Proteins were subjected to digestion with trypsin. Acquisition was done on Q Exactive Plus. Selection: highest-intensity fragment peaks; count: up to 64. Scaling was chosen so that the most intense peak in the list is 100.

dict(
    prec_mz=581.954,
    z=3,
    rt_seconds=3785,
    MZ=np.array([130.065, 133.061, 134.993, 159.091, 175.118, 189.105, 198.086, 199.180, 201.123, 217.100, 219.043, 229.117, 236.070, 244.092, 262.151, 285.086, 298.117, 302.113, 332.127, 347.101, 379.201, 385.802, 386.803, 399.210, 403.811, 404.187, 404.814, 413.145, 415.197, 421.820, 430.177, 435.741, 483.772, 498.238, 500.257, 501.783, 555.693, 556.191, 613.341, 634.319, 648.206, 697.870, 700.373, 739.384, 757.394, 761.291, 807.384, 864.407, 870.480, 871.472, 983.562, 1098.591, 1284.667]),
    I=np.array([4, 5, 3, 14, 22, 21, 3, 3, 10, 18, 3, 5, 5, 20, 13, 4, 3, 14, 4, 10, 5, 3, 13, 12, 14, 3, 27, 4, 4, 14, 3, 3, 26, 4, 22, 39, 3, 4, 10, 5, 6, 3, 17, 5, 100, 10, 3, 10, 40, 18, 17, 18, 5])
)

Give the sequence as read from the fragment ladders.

The precursor ion (m/z 581.954, charge 3+) has a neutral mass of 1742.840 Da.

y-ion ladder, read starting at the C-terminus, from H2O plus a proton (19.018):
y1 175.118: +156.100 = R
y2 262.151: +87.033 = S
y3 399.210: +137.059 = H
y4 500.257: +101.047 = T
y5 613.341: +113.084 = L/I
y6 700.373: +87.032 = S
y7 757.394: +57.021 = G
y8 870.480: +113.086 = L/I
y9 983.562: +113.082 = L/I
y10 1098.591: +115.029 = D
y11 1284.667: +186.076 = W
Subtract the last y ion from the whole peptide (MH+): 459.18 = a stretch of undetermined residues

The b series goes from the N-terminus, and its starting value is a proton (1.007):
b2 217.100: +216.093 = a gap consistent with C + L/I, or D + T, or E + S
b3 332.127: +115.027 = D
b ion 761.291: +429.164 = a stretch of undetermined residues

Across the two ladders, b 332.127 to the complement of y 1284.667: 128.06 = Q

From these steps alone: <216.093>DQWDLLGSLTHSR. L stands for leucine or isoleucine, which have the same mass.

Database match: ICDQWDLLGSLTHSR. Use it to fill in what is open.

216.093: IC, 216.093 by calculation
Its calculated mass is 1742.841 Da, and the precursor gives 1742.840.

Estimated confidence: 0.99
Marked peaks:
175.12	y1
262.15	y2
399.21	y3
500.26	y4
613.34	y5
700.37	y6
757.39	y7
379.20	y7^2
870.48	y8
435.74	y8^2
983.56	y9
1098.59	y10
1284.67	y11
217.10	b2
332.13	b3
761.29	b6
739.38	y7-H2O
483.77	y9-NH3^2
634.32	y11-NH3^2
189.11	a2
201.12	int SL
219.04	int CD
229.12	int DL
244.09	int DQ
302.11	int WD
347.10	int CDQ
415.20	int WDL
159.09	W immonium